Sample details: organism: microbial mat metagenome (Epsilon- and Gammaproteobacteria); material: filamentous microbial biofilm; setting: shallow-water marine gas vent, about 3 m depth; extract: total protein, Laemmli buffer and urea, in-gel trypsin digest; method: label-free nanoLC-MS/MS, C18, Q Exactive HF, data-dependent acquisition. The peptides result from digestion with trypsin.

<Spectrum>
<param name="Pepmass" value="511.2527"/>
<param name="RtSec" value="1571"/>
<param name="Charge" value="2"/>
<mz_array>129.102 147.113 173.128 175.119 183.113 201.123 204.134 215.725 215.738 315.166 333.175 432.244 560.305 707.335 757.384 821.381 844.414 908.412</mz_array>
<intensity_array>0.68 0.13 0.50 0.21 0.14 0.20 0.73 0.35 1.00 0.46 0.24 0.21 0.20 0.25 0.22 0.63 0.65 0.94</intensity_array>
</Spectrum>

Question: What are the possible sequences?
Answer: ISNM[Oxidation]QVEGK
Chance of being right: 99%

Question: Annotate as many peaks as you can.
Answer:
147.113  y1
204.134  y2
333.175  y3
432.244  y4
560.305  y5
707.335  y6
821.381  y7
908.412  y8
201.123  b2
315.166  b3
129.102  y1-18
757.384  y7-64
844.414  y8-64
183.113  b2-18
173.128  a2

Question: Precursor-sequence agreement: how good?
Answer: Since the calculated m/z is 511.2528, the error works out to -0.1 ppm.

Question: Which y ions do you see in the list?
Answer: y1, y2, y3, y4, y5, y6, y7 and y8.